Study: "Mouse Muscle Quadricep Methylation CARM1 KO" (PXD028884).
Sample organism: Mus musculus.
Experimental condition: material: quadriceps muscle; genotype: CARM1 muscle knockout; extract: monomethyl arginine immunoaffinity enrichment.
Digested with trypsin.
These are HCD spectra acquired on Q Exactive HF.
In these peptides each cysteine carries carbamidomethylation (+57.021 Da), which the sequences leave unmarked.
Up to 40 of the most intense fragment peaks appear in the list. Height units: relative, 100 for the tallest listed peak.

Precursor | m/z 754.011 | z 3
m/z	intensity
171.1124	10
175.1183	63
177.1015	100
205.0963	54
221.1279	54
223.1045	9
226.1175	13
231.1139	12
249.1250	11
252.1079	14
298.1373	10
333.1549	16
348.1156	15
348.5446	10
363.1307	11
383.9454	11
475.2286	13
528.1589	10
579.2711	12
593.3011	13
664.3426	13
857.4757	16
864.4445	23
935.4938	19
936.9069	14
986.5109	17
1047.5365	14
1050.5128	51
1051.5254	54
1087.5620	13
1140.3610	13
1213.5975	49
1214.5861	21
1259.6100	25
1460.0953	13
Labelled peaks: {"y(1) +R": 175.1183, "y(5)": 593.3011, "y(6) +A": 664.3426, "y(8) +TV": 864.4445, "y(10) +GE": 1050.5128, "y(11) +Y": 1213.5975, "b(2) +GF": 205.0963, "b(4) +AG": 333.1549, "y(4)-NH3": 475.2286, "a(2)": 177.1015, "VA internal": 171.1124, "GGH internal": 252.1079, "y(10) isotope": 1051.5254}
Possible peptides:
* GFAGVCGFGGHYGETVATGPYR	90%
Mods: only the fixed ones
Chemical formula: C101H142N28O30S
Theoretical neutral mass: 2259.0167 Da
Cleavages seen: 8 of 21
Taxon: Mus musculus
Observed mass: 2259.011 Da